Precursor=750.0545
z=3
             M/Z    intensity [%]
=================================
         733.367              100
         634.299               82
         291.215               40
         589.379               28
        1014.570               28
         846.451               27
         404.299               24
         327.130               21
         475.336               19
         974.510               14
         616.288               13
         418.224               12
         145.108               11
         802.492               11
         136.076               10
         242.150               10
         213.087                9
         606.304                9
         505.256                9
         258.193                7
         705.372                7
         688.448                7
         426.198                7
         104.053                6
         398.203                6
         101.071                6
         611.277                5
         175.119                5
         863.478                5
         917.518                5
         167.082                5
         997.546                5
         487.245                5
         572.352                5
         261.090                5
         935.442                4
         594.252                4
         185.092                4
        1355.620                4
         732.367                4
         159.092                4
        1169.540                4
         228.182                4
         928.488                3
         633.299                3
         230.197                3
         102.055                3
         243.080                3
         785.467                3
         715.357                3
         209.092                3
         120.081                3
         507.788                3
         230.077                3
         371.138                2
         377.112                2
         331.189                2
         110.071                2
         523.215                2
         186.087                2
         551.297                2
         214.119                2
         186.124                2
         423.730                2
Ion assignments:
101.071  imm(Q)
102.055  imm(E)
104.053  imm(M)
145.108  whole tag
185.092  PD-CO internal
186.087  NA internal
186.124  NV-CO internal
213.087  PD internal
214.119  NV internal
230.077  DN internal
230.197  a_1
242.150  LQ internal
243.080  ME-H2O internal
258.193  b_1
261.090  ME internal
291.215  y_1
327.130  PDN internal
377.112  C(cam)SE internal
404.299  y_2
418.224  b_2
426.198  PDNV internal
475.336  y_3
487.245  b_3-H2O
505.256  b_3
507.788  y_8++
572.352  y_4-NH3
589.379  y_4
606.304  a_4
611.277  PDNVNA internal
616.288  b_4-H2O
634.299  b_4
688.448  y_5
705.372  a_5
715.357  b_5-H2O
733.367  b_5
785.467  y_6-NH3
802.492  y_6
846.451  b_6
917.518  y_7
974.510  b_7
997.546  y_8-NH3
1014.570  y_8
Sequence: (itraq4)-IC(cam)SEVLQMEPDNVNALK(itraq4)
Estimated confidence: confident, 99%
Elemental formula: C90[13C]6H162N24[15N]2O31S2
Calculated mass: 2247.1483 Da
Precursor error: -2.9 ppm
Explained intensity: 87%
Bond coverage: 15 of 16
Source protein: DnaJ homolog subfamily C member 3 (Dnajc3, Q91YW3)
Location: 328-344
Taxon: Mus musculus
Precursor neutral mass: 2247.142 Da
Order taken from the database: M8-E9

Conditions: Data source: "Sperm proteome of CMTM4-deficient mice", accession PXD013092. The biological source of the sample is Mus musculus. Recorded for this sample: material: sperm; itraq mix: Cmtm4 knockout and wild type. Digest: trypsin. The instrument used was Q Exactive.